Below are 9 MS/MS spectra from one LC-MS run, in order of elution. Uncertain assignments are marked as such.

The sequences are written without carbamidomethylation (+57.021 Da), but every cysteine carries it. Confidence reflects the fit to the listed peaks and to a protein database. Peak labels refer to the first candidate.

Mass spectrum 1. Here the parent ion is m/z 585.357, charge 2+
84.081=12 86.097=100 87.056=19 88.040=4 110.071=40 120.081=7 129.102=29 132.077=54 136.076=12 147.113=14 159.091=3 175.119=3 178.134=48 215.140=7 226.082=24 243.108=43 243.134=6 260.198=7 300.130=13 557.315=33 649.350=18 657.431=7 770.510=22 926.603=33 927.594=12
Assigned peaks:
  84.081 Imm-K-NH3
  86.097 Imm-L/I
  87.056 a1
  129.102 y1-H2O
  147.113 y1
  226.082 b2-NH3
  243.108 b2
  260.198 y2
  300.130 b3
  657.431 y6
  770.510 y7
  926.603 y9
Candidates, best first:
#1 NQGVLNIAVLK picked at isotope +1, probability 50%
#2 NQGVLNIAVIK picked at isotope +1, probability 50%
These differ only by I and L, which have the same mass.

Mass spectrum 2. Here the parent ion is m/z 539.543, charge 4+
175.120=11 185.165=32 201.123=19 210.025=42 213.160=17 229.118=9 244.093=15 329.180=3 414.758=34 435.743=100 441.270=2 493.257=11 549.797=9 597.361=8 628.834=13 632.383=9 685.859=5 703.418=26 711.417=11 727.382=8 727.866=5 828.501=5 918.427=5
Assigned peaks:
  175.120 y1
  185.165 a2
  201.123 int(ID-CO)
  213.160 b2
  229.118 int(ID)
  435.743 y7^2
  441.270 b4
  493.257 y8^2
  549.797 y9^2
  628.834 y11^2
  685.859 y12^2
  727.382 y13-H2O^2
  727.866 y13-NH3^2
Candidates, best first:
#1 LVIDLETNGTLDPEEAIRR picked at isotope +1, probability 90%
Modifications: none; Molecular formula: C92H156N26O33; Protein's organism: Pseudomonas putida; Residues whose order the peaks leave open: L1-V2, I3-D4, L5-T7, G9-T10, P13-R18

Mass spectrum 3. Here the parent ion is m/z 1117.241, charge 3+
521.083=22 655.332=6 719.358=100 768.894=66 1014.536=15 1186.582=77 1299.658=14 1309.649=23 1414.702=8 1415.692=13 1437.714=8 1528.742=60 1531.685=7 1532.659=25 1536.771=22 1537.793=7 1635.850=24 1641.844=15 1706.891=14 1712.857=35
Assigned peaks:
  655.332 b11^2
  719.358 b12^2
  768.894 b13^2
  1014.536 y9
  1186.582 y11
  1299.658 y12
  1309.649 b11
  1414.702 y13
  1437.714 b12
  1528.742 y14
  1536.771 b13
  1635.850 b14
  1641.844 y15
  1706.891 b15
  1712.857 y16
Candidates, best first:
#1 ALYTQGYRQDLQVVAINDLGDSTMNAHLLK picked at isotope +2, probability 90%
Modifications: none; Molecular formula: C146H235N41O47S; Protein's organism: Pseudomonas putida; Residues whose order the peaks leave open: A1-L11, G20-D21, S22-K30

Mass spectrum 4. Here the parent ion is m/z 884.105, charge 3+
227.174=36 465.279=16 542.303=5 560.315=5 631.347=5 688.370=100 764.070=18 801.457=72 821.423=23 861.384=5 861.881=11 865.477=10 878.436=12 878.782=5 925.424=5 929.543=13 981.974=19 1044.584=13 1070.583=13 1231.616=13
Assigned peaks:
  465.279 y10^2
  542.303 y6-H2O
  560.315 y6
  631.347 y7
  688.370 y8
  801.457 y9
  861.384 b16^2
  878.436 prec-NH3^3
  925.424 b17^2
  929.543 y10
  981.974 b18^2
  1044.584 y11
  1231.616 y24^2
Candidates, best first:
#1 GMGN[Deamidated]GDNFKHLYSLADKLGAAVGASR, probability 60%
#2 GMGNGDN[Deamidated]FKHLYSLADKLGAAVGASR, probability 10%
Too few site-determining ions to place the modification firmly.

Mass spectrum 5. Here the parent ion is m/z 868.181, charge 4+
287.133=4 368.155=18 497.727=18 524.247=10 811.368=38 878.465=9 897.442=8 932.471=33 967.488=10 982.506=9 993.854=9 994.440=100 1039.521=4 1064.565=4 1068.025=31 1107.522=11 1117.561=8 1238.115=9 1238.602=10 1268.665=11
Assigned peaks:
  287.133 int(TNA)
  497.727 y8^2
  932.471 b17^2
  982.506 b9-NH3
  994.440 y8
  1039.521 b19^2
  1068.025 b20^2
  1107.522 y9
  1117.561 b21^2
  1238.115 b23^2
Candidates, best first:
#1 GTWLNNIISKHPDTTNAVDGVQLPNWDGFMK picked at isotope +1, probability 60%

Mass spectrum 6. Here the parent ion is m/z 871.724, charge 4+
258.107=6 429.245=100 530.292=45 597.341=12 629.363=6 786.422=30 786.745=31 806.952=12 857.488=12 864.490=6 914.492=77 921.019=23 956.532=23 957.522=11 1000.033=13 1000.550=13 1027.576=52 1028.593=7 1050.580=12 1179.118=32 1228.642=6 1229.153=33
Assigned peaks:
  258.107 int(QE)
  429.245 y4
  530.292 y5
  629.363 y6
  786.422 y15^2
  806.952 b15^2
  857.488 y8
  914.492 y9
  921.019 b17^2
  956.532 b18^2
  1000.033 b19^2
  1027.576 y10
  1050.580 b20^2
  1179.118 b22^2
  1228.642 b23^2
  1229.153 b23^2 13C
Candidates, best first:
#1 KGEDLFLRVPVGTTVIDASTQEVIGDLVTPGQK picked at isotope +1, probability 90%
Modifications: none; Molecular formula: C154H256N40O51; Protein's organism: Pseudomonas putida; Residues whose order the peaks leave open: K1-V15, I16-D17, Q21-E22, D26-L27, P30-K33

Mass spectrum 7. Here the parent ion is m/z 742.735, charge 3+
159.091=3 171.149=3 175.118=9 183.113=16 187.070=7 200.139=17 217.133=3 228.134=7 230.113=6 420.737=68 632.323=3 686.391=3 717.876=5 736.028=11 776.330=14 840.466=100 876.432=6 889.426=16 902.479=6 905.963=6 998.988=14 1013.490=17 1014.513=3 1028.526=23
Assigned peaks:
  175.118 y1
  200.139 int(VQ-CO)
  228.134 int(VQ)
  230.113 b3
  420.737 y9^2
  686.391 y7
  840.466 y9
  1028.526 y11
Candidates, best first:
#1 SAAMVQLLLGNVGMPGGGVNALR picked at isotope +1, probability 60%

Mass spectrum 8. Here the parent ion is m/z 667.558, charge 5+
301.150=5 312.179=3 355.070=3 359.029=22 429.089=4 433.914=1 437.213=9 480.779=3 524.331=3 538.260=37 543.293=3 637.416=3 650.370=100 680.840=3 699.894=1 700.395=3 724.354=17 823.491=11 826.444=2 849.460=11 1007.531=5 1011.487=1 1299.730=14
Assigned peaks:
  301.150 b3
  312.179 y2
  433.914 y10^3
  480.779 y7^2
  524.331 y4
  637.416 y5
  650.370 y10^2
  699.894 y11^2
  700.395 y11^2 13C
  823.491 y6
  849.460 y21^3
  1007.531 b26^3
  1299.730 y10
Candidates, best first:
#1 NSVQLIMASNDRFIMNVVPLEHWIVLHR picked at isotope +2, probability 85%
Modifications: none; Molecular formula: C150H239N43O39S2; Protein's organism: Pseudomonas putida; Residues whose order the peaks leave open: N1-V3, Q4-M7, A8-V17, P19-E21, V25-L26, H27-R28

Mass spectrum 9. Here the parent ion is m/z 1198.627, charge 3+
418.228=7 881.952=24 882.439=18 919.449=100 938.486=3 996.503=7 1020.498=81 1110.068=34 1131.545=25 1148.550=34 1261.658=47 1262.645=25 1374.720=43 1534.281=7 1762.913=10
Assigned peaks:
  418.228 y4
  881.952 b17^2
  919.449 y8
  938.486 b18^2
  1020.498 y9
  1131.545 y10-NH3
  1148.550 y10
  1261.658 y11
  1374.720 y12
  1534.281 y28^2
  1762.913 b17
Candidates, best first:
#1 LLLQGAEDAKFAFSEAALDQVILQTPEFQVDGK picked at isotope +2, probability 85%
Modifications: none; Molecular formula: C163H255N39O52; Protein's organism: Pseudomonas putida; Residues whose order the peaks leave open: L1-G5, A6-A17, D19-V21, P26-Q29, V30-K33

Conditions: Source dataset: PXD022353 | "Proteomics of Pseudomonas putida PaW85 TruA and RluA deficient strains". The origin of the sample is Pseudomonas putida KT2440. Sample details: strain: PaW85 (KT2440 isogenic); material: whole cells; genotype: wild type; medium: M9 glucose + casamino acids; time: mid-log phase. Protease for the digest: trypsin. The measurements were made on LTQ Orbitrap XL.